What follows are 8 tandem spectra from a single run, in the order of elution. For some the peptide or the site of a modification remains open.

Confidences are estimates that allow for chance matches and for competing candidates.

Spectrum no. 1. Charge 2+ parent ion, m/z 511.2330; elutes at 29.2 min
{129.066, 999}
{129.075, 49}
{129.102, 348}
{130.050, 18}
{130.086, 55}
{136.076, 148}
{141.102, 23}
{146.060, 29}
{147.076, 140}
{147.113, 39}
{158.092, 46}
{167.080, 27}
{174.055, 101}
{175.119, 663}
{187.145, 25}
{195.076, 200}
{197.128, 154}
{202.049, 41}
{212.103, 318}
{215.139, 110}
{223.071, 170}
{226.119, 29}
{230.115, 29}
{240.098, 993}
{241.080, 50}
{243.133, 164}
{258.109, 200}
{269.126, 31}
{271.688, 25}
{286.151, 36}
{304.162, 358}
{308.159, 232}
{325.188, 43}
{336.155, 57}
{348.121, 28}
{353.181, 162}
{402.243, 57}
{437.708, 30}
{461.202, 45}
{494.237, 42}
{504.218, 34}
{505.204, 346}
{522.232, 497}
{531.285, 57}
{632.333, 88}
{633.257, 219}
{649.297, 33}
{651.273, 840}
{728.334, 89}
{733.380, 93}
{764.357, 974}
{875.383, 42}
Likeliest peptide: EQLEW[Dioxidation]ER, 0.90
Chemical formula: C43H64N12O17
Matched intensity: 61%
Bond coverage: 5 of 6
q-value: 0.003
Peaks accounted for: 158.092 -> y1-NH3 | 175.119 -> y1 | 215.139 -> int. LE-CO | 230.115 -> a2 | 240.098 -> b2-H2O | 241.080 -> b2-NH3 | 243.133 -> int. LE | 258.109 -> b2 | 286.151 -> y2-H2O | 304.162 -> y2 | 348.121 -> int. EW[Dioxidation] | 353.181 -> b3-H2O | 437.708 -> y6-H2O^2 | 461.202 -> int. LEW[Dioxidation] | 504.218 -> y3-H2O | 505.204 -> y3-NH3 | 522.232 -> y3 | 633.257 -> y4-H2O | 651.273 -> y4 | 764.357 -> y5 | 875.383 -> y6-NH3

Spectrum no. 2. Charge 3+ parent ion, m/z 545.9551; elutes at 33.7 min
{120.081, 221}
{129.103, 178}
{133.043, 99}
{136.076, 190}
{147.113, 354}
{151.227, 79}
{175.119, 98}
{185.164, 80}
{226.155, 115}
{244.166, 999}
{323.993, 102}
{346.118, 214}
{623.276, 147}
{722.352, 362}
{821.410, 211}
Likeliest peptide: IQ[Deamidated]DHQVVINC[Carbamidomethyl]AIPK, 0.45 or IQDHQ[Deamidated]VVINC[Carbamidomethyl]AIPK, 0.40
Peaks accounted for (first sequence): 129.103 -> y1-H2O | 133.043 -> imm(C(cam)) | 147.113 -> y1 | 226.155 -> y2-H2O | 244.166 -> y2 | 346.118 -> int. NC[Carbamidomethyl]A | 623.276 -> b5 | 722.352 -> b6 | 821.410 -> b7

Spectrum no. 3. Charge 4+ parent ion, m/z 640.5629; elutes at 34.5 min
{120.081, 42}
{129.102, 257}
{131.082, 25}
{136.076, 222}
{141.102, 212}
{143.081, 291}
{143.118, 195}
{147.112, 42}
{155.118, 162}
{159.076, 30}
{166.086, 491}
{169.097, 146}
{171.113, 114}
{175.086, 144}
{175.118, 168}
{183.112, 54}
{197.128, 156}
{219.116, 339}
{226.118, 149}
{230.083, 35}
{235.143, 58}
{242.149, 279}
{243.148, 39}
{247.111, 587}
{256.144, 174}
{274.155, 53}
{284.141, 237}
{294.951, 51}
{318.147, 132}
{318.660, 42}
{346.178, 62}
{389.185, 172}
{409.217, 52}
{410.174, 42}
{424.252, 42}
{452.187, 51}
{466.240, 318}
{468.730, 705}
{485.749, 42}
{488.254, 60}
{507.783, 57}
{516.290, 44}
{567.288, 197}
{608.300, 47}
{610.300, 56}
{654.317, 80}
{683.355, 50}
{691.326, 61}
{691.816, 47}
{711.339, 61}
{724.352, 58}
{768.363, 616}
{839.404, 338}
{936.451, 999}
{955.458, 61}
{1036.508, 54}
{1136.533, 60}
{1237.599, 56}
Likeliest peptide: AAVM[Oxidation]VYDDANKKW[Oxidation]VPAGGSTGFSR, 0.70
Peaks accounted for: 120.081 -> imm(F) | 131.082 -> int. TG-CO | 136.076 -> imm(Y) | 141.102 -> int. PA-CO | 143.081 -> b2 | 143.118 -> int. AV-CO | 159.076 -> int. TG | 169.097 -> int. PA | 171.113 -> int. AV | 175.118 -> y1 | 197.128 -> int. VP | 219.116 -> int. VM[Oxidation]-CO | 226.118 -> int. PAG | 242.149 -> b3 | 247.111 -> int. VM[Oxidation] | 318.147 -> int. AVM[Oxidation] | 318.660 -> y6-H2O^2 | 346.178 -> int. VM[Oxidation]V | 389.185 -> b4 | 409.217 -> y3 | 410.174 -> int. M[Oxidation]VY | 424.252 -> b5-CH4SO | 466.240 -> y4 | 468.730 -> y10^2 | 488.254 -> b5 | 567.288 -> y5 | 610.300 -> y12-H2O^2 | 654.317 -> y6 | 683.355 -> y13^2 | 691.326 -> y19^3 | 711.339 -> y7 | 724.352 -> y20^3 | 768.363 -> y8 | 839.404 -> y9 | 936.451 -> y10 | 1036.508 -> y19^2 | 1237.599 -> y12

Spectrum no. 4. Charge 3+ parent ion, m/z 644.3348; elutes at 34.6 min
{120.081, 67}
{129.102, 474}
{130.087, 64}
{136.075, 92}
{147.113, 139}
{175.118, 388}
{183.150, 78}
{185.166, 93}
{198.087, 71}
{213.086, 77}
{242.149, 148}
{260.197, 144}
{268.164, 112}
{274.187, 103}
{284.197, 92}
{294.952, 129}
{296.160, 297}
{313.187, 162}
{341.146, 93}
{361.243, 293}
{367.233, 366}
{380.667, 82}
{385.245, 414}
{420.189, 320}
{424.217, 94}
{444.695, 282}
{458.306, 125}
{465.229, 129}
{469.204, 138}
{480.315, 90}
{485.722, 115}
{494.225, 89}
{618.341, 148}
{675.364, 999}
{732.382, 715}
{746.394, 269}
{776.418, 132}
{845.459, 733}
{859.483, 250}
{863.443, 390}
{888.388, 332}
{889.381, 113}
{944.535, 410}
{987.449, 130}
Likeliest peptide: KM[Dioxidation]QPDQQVVINC[Carbamidomethyl]AIVR, 0.85
Chemical formula: C80H139N25O26S2
Matched intensity: 43%
Bond coverage: 10 of 15
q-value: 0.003
Peaks accounted for: 175.118 -> y1 | 274.187 -> y2 | 284.197 -> int. AIV | 341.146 -> int. QPD | 380.667 -> b6^2 | 420.189 -> b3 | 444.695 -> b7^2 | 458.306 -> y4 | 469.204 -> int. QPDQ | 485.722 -> b8-NH3^2 | 494.225 -> b8^2 | 618.341 -> y5 | 732.382 -> y6 | 845.459 -> y7 | 888.388 -> b7 | 944.535 -> y8 | 987.449 -> b8

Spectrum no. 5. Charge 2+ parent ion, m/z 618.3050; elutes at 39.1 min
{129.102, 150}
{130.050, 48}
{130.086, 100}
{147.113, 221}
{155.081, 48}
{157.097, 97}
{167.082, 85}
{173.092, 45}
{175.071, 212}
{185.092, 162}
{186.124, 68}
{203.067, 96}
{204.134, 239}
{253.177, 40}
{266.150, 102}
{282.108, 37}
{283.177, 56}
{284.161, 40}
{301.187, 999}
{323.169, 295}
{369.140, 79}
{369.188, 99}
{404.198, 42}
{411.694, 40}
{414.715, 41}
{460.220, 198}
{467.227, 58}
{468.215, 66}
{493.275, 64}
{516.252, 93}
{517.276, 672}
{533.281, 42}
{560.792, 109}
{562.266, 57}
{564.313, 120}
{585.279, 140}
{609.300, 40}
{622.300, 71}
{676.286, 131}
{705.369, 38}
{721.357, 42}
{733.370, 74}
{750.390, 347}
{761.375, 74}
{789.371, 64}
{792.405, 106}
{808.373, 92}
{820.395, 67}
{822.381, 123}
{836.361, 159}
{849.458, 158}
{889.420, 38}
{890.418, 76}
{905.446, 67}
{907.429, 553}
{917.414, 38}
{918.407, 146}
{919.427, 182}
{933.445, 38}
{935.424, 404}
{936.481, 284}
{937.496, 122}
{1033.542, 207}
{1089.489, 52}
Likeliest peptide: no reliable match

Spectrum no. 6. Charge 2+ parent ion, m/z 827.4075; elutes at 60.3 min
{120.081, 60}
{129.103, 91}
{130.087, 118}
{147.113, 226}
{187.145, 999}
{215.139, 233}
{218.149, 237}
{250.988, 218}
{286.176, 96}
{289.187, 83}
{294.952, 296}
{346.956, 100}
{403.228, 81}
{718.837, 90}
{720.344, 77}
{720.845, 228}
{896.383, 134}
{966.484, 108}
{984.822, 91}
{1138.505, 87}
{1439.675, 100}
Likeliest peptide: TIAEC[Carbamidomethyl]LADELINAAK and a sodium ion in place of a proton (+21.982 Da), position not fixed by the fragments, 0.90
Peaks accounted for: 129.103 -> y1-H2O | 130.087 -> y1-NH3 | 147.113 -> y1 | 187.145 -> a2 | 215.139 -> b2 | 218.149 -> y2 | 286.176 -> b3 | 289.187 -> y3 | 403.228 -> y4 | 720.344 -> y13^2 | 896.383 -> b8 | 966.484 -> y9 | 1138.505 -> b10 | 1439.675 -> y13

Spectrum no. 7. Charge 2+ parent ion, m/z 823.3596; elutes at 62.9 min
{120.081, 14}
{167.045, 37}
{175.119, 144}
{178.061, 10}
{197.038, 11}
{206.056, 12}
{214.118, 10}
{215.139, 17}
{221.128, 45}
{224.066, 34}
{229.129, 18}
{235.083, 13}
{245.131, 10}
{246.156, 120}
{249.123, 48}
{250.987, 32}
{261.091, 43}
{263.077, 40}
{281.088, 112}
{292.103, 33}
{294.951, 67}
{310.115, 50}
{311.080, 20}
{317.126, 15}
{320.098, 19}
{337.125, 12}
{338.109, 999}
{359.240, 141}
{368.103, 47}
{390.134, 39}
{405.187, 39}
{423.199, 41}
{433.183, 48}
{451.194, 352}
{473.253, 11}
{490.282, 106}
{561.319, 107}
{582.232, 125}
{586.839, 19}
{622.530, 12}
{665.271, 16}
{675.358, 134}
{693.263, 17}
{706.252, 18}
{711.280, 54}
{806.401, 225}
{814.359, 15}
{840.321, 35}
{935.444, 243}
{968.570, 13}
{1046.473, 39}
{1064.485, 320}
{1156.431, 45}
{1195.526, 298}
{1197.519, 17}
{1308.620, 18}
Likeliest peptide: no peptide assigned

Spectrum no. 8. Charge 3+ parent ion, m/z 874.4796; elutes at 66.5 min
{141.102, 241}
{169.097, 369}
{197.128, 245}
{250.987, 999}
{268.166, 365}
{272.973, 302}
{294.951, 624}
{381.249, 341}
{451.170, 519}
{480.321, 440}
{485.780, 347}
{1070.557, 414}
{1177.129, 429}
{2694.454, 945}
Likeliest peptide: APVLVALALIEGGM[Oxidation]KYEDAVQFIR selected as M+2, 0.60
Peaks accounted for: 141.102 -> a2 | 169.097 -> b2 | 268.166 -> b3 | 381.249 -> b4 | 480.321 -> b5 | 1070.557 -> y19^2

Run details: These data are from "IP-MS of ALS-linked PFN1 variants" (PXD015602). The specimen is from Homo sapiens. The peptides result from digestion with trypsin. Recorded with HCD fragmentation (instrument: Q Exactive).